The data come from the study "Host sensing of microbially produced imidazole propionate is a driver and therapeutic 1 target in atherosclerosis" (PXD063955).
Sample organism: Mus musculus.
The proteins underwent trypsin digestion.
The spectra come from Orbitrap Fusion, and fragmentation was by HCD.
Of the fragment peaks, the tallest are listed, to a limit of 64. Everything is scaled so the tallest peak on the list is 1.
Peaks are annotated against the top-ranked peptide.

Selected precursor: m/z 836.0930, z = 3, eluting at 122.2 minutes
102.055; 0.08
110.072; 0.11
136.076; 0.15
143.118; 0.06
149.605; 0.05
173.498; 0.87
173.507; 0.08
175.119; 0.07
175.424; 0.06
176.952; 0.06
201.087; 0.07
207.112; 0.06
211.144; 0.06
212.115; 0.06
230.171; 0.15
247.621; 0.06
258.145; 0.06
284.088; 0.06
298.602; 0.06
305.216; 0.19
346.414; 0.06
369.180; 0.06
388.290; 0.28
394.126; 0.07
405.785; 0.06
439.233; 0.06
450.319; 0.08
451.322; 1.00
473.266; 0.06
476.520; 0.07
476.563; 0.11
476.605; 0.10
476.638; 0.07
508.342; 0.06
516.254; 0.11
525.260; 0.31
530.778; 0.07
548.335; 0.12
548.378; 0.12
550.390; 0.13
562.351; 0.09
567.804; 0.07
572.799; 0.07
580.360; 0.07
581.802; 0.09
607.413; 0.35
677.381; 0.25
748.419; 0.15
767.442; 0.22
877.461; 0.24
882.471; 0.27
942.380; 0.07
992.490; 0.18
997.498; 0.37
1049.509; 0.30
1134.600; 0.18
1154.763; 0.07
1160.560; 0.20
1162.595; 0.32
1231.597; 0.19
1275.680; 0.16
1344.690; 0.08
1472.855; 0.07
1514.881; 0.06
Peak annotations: [(451.322, "y(1)"), (550.390, "y(2)"), (607.413, "y(3)"), (767.442, "y(4)"), (882.471, "y(5)"), (997.498, "y(6)"), (1160.560, "y(7)"), (1231.597, "y(8)"), (1344.690, "y(9)"), (548.335, "b(2)"), (677.381, "b(3)"), (748.419, "b(4)"), (877.461, "b(5)"), (439.233, "b(5) 2+"), (992.490, "b(6)"), (1049.509, "b(7)"), (525.260, "b(7) 2+"), (1162.595, "b(8)"), (581.802, "b(8) 2+"), (1275.680, "b(9)"), (516.254, "b(7)-H2O 2+"), (572.799, "b(8)-H2O 2+"), (1134.600, "a(8)"), (201.087, "int(EA)"), (394.126, "int(YDD)"), (562.351, "int(K(tmtpro)E)"), (102.055, "immonium E"), (136.076, "immonium Y"), (305.216, "intact tag")]
Match: DK(tmtpro)EAEDGIIAYDDC(cam)GVK(tmtpro) (confidence 0.98)
Calculated mass: 2505.2554 Da | Explained intensity: 63% | Bond coverage: 15 of 16 | Protein match: Cold shock domain-containing protein E1 (Csde1, Q91W50) | Position in protein: 451-467 | Taxon: Mus musculus | Observed mass: 2505.257 Da